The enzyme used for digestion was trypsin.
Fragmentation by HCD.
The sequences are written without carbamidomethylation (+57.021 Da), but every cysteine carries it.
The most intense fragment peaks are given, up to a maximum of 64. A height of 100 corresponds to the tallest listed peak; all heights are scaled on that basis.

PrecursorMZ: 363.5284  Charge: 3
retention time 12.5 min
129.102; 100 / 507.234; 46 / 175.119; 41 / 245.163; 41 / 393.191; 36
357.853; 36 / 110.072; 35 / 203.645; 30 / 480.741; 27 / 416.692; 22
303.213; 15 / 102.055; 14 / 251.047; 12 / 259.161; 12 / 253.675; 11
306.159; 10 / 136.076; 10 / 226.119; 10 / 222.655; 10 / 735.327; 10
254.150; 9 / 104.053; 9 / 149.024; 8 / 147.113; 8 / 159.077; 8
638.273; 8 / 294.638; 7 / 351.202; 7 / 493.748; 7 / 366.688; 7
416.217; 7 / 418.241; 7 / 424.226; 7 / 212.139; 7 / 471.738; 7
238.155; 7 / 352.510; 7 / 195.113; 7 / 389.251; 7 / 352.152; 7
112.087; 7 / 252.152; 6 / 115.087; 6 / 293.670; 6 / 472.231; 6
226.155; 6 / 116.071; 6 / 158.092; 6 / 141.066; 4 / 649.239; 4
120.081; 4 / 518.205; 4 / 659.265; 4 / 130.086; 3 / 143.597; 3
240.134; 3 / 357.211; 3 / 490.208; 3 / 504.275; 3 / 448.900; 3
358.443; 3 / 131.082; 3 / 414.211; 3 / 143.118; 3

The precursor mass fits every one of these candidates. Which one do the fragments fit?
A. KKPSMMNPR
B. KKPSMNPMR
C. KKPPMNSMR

C; KKPPMNSMR.

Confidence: 0.99
Annotated peaks: 175.12 (y1), 306.16 (y2), 393.19 (y3), 507.23 (y4), 638.27 (y5), 735.33 (y6), 416.69 (y7++), 480.74 (y8++), 129.10 (b2++), 226.16 (b4++), 158.09 (y1-NH3), 490.21 (y4-NH3), 471.74 (y8-H2O++), 472.23 (y8-NH3++), 357.85 (p-NH3+++), 195.11 (int(PP)), 104.05 (M immonium), 112.09 (R-NH3 immonium)